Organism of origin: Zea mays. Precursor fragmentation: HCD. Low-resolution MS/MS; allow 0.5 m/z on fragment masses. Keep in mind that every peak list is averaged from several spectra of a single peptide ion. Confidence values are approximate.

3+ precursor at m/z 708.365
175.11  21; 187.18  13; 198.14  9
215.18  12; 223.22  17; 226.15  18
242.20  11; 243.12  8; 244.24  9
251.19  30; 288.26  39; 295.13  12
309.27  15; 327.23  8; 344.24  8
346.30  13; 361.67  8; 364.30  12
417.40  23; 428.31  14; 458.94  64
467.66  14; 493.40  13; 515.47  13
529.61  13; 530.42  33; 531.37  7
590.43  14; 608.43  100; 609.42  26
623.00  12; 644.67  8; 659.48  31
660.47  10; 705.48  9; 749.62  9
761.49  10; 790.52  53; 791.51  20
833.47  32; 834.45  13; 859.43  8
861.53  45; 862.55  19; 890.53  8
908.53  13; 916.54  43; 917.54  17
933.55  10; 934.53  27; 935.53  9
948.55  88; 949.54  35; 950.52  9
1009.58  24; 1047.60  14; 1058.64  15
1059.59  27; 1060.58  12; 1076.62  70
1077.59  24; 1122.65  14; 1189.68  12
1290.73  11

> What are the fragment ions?
mz,ion
175.11,y1
223.22,a2
251.19,b2
288.26,y2
346.30,b3-H2O
364.30,b3
417.40,y3 or b7²⁺
493.40,b4
515.47,b9-H2O²⁺
530.42,y4
531.37,y4 isotope
590.43,b5-H2O
608.43,b5
609.42,b5 isotope
623.00,b11-H2O²⁺
659.48,y5
660.47,y5 isotope
705.48,b6
749.62,y13-H2O²⁺
790.52,y6
791.51,y6 isotope
833.47,b7
834.45,b7 isotope
861.53,y7
862.55,y7 isotope
916.54,b8-H2O
934.53,b8
935.53,b8 isotope
948.55,y8
949.54,y8 isotope
1047.60,b9
1058.64,y9-H2O
1059.59,y9-NH3
1060.58,y9-NH3 isotope
1076.62,y9
1077.59,y9 isotope
1189.68,y10
1290.73,y11

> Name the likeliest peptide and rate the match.
HLIEDPQTLQSAMELEIR (99%)

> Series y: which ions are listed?
y1, y2, y4, y5, y6, y7, y8, y9, y10 and y11.

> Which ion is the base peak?
You are looking at b5 at m/z 608.43, which corresponds to the first 5 residues (HLIED), charge 1+.

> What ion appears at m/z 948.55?
The ion observed at m/z 948.55 is y8. It represents the last 8 residues (SAMELEIR), charge 1+.